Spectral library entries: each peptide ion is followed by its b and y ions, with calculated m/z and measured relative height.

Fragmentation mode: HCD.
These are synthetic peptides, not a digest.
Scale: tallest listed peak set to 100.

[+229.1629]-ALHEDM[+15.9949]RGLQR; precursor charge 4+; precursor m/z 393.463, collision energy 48
175.119 <28.17> y1, 276.179 <8.45> b3++,
301.207 <100.00> b1, 303.178 <8.45> y2,
315.196 <4.23> y5++, 340.700 <2.82> b4++,
398.214 <5.63> b5++, 414.291 <56.35> b2,
416.262 <4.23> y3, 473.283 <21.13> y4,
551.350 <4.23> b3

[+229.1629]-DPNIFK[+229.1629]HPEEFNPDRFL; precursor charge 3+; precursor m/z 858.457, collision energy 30
279.170 <2.00> y2, 345.197 <100.00> b1,
435.271 <36.01> y3, 556.293 <6.00> b3,
587.355 <29.00> b6++, 632.304 <2.00> y10++,
647.351 <9.00> y5, 655.885 <60.01> b7++,
669.377 <6.00> b4, 700.833 <2.00> y11++,
704.411 <3.00> b8++, 761.394 <3.00> y6,
768.932 <10.00> b9++, 833.454 <12.00> b10++,
906.988 <5.00> b11++, 908.462 <9.00> y7,
952.996 <3.00> y13++, 964.009 <13.00> b12++,
1037.505 <9.00> y8, 1070.049 <14.00> b14++,
1115.086 <34.01> y16++, 1263.600 <29.00> y10,
1400.659 <6.00> y11

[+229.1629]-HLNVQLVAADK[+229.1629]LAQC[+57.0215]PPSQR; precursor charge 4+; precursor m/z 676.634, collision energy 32
175.119 <5.88> y1, 292.661 <4.71> y5++,
297.682 <39.99> b3++, 347.216 <23.54> b4++,
367.229 <7.06> b1, 411.245 <100.00> b5++,
467.787 <48.24> b6++, 480.313 <7.06> b2,
487.262 <3.53> y4, 517.321 <8.23> b7++,
552.840 <4.71> b8++, 584.315 <22.35> y5,
588.359 <1.18> b9++, 594.356 <18.82> b3,
693.424 <22.35> b4, 707.395 <18.82> y10++,
744.346 <8.23> y6, 764.909 <9.41> y11++,
800.427 <23.54> y12++, 821.483 <16.47> b5,
824.501 <2.35> b11++, 835.946 <64.70> y13++,
872.404 <8.23> y7, 885.480 <39.99> y14++,
916.562 <1.18> b13++, 934.567 <7.06> b6,
942.022 <22.35> y15++, 1006.051 <7.06> y16++,
1033.636 <1.18> b7, 1056.526 <1.18> y9

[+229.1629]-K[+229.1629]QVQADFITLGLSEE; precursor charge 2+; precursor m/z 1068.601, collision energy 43
148.060 <9.53> y1, 587.428 <38.11> b1,
638.377 <100.00> b7++, 694.919 <28.58> b8++,
715.487 <28.58> b2, 745.443 <9.53> b9++,
814.555 <14.29> b3, 942.614 <14.29> b4,
1013.651 <4.76> b5, 1128.678 <42.88> b6,
1275.746 <9.53> b7

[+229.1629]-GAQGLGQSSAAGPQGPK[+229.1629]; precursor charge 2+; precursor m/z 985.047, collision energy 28
287.192 <9.00> b1, 358.229 <16.00> b2,
473.328 <68.02> y2, 486.287 <46.00> b3,
530.350 <83.01> y3, 543.309 <14.00> b4,
656.393 <62.99> b5, 713.414 <20.00> b6,
755.461 <50.00> y5, 812.483 <100.00> y6,
841.473 <30.00> b7, 883.520 <36.01> y7,
928.505 <18.99> b8, 954.557 <22.00> y8,
1015.537 <22.00> b9, 1041.589 <20.00> y9,
1086.574 <39.99> b10, 1128.621 <35.01> y10,
1157.611 <60.99> b11, 1214.633 <38.99> b12,
1313.701 <31.01> y12, 1439.744 <26.00> b14,
1483.807 <17.00> y14, 1496.766 <23.00> b15,
1611.865 <11.00> y15

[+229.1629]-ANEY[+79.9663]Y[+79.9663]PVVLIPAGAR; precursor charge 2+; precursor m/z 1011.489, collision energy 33
175.119 <20.00> y1, 246.156 <3.00> y2,
301.207 <21.00> b1, 303.178 <9.00> y3,
415.250 <16.00> b2, 471.267 <100.00> y5,
544.293 <12.00> b3, 584.352 <22.00> y6,
697.436 <18.99> y7, 787.323 <9.00> b4,
796.504 <16.00> y8, 992.625 <16.00> y10,
1030.352 <16.00> b5, 1226.473 <6.00> b7,
1325.542 <10.00> b8, 1438.626 <13.00> b9,
1551.710 <17.00> b10

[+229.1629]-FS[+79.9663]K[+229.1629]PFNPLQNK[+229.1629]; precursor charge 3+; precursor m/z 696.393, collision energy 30
309.692 <3.00> y3++, 366.234 <3.00> y4++,
376.276 <32.01> y1, 377.239 <21.00> b1,
414.761 <37.99> y5++, 451.251 <66.99> b3++,
471.782 <5.00> y6++, 490.319 <54.98> y2,
544.237 <14.00> b2, 573.312 <22.00> b5++,
593.843 <8.00> y8++, 618.377 <83.98> y3,
630.333 <100.00> b6++, 678.859 <13.00> b7++,
731.461 <15.00> y4, 735.402 <37.01> b8++,
772.472 <41.99> y9++, 799.431 <14.00> b9++,
828.514 <70.02> y5, 855.971 <3.00> y10++,
856.452 <4.00> b10++, 901.495 <3.00> b3,
942.557 <8.00> y6, 1186.678 <27.00> y8,
1259.659 <4.00> b6

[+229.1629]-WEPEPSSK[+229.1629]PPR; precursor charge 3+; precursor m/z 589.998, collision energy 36
175.119 <8.00> y1, 272.172 <2.00> y2,
363.745 <3.00> y4++, 369.224 <18.01> y3,
407.261 <2.00> y5++, 416.250 <16.00> b1,
450.777 <1.00> y6++, 499.303 <100.00> y7++,
545.292 <56.01> b2, 563.825 <2.00> y8++,
612.351 <46.00> y9++, 642.345 <3.00> b3,
676.872 <12.00> y10++, 700.385 <24.00> b8++,
726.482 <2.00> y4, 771.387 <43.99> b4,
797.438 <6.00> b10++, 813.514 <2.00> y5,
900.546 <4.00> y6, 997.599 <18.99> y7,
1042.504 <1.00> b7, 1126.642 <2.00> y8,
1223.695 <12.00> y9, 1352.737 <2.00> y10

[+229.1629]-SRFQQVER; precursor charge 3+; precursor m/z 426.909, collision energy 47
175.119 <100.00> y1, 237.155 <18.01> b2++,
304.162 <22.00> y2, 310.690 <4.00> b3++,
317.202 <22.00> b1, 374.719 <9.00> b4++,
403.230 <21.00> y3, 438.748 <8.00> b5++,
531.289 <9.00> y4, 620.372 <12.00> b3,
659.347 <11.00> y5, 748.430 <4.00> b4,
806.416 <10.00> y6

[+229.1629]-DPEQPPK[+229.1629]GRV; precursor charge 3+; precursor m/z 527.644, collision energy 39
118.086 <3.00> y1, 274.187 <3.00> y2,
331.209 <2.00> y3, 345.197 <93.02> b1,
393.263 <1.00> y5++, 441.790 <21.00> y6++,
442.250 <8.00> b2, 505.819 <14.00> y7++,
570.340 <10.00> y8++, 571.292 <37.01> b3,
618.867 <100.00> y9++, 625.861 <2.00> b7++,
654.372 <4.00> b8++, 699.351 <18.99> b4,
785.519 <4.00> y5, 882.572 <13.00> y6

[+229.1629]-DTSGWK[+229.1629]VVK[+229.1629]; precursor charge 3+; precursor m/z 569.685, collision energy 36
345.197 <62.99> b1, 376.276 <93.99> y1,
446.245 <16.00> b2, 466.339 <26.00> y4++,
475.344 <58.01> y2, 533.277 <18.01> b3,
559.379 <17.00> y5++, 567.321 <75.98> b6++,
574.413 <54.98> y3, 587.889 <25.00> y6++,
590.298 <18.99> b4, 616.856 <60.99> b7++,
631.405 <37.01> y7++, 666.390 <58.01> b8++,
681.929 <100.00> y8++, 931.670 <7.00> y4,
1133.635 <7.00> b6